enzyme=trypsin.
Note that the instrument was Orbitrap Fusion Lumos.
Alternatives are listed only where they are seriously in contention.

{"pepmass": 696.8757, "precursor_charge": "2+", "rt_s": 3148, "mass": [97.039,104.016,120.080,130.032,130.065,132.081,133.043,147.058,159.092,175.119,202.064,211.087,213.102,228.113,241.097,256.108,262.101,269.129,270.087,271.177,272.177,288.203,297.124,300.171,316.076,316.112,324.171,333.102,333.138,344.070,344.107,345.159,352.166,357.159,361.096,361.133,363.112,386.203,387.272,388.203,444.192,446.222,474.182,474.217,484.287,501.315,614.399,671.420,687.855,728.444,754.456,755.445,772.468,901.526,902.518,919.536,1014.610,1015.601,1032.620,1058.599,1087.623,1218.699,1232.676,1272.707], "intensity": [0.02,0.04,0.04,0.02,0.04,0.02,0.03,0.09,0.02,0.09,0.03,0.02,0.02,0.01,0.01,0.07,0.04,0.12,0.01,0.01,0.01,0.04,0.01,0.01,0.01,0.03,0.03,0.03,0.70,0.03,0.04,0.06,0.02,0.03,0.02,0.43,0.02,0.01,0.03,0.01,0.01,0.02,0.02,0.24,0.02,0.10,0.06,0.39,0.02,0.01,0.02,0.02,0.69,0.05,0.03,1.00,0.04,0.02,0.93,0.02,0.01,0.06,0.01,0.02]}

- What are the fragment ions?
  y(1) +R: 175.119
y(2) +L: 288.203
y(3) +V: 387.272
y(4) +N: 501.315
y(5) +L: 614.399
y(6) +G: 671.420
y(7) +T: 772.468
y(8) +F: 919.536
y(9) +L: 1032.620
y(10) +W: 1218.699
b(2) +C[Propionamide]W: 361.133
b(3) +L: 474.217
y(2)-NH3: 271.177
y(4)-NH3: 484.287
y(7)-H2O: 754.456
y(7)-NH3: 755.445
y(8)-H2O: 901.526
y(8)-NH3: 902.518
y(9)-H2O: 1014.610
y(9)-NH3: 1015.601
a(1): 147.058
a(2): 333.138
a(3): 446.222
int. WL-CO: 272.177
int. WL: 300.171
int. TGLN: 386.203
F immonium: 120.080
W immonium: 159.092

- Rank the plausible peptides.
  C[Propionamide]WLFTGLNVLR (confidence 90%)

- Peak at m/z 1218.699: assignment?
  The identity of the m/z 1218.699 peak is y(10): the last 10 residues (WLFTGLNVLR), charge 1+.

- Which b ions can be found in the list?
  b2 and b3.

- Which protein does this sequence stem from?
  Aminopeptidase (CTM59_12260, A0A0H5B800), residues 91 to 101 (not unique: other genes encoding it, 6).

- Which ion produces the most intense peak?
  The signal at m/z 919.536 corresponds to y(8), namely the last 8 residues (FTGLNVLR), charge 1+.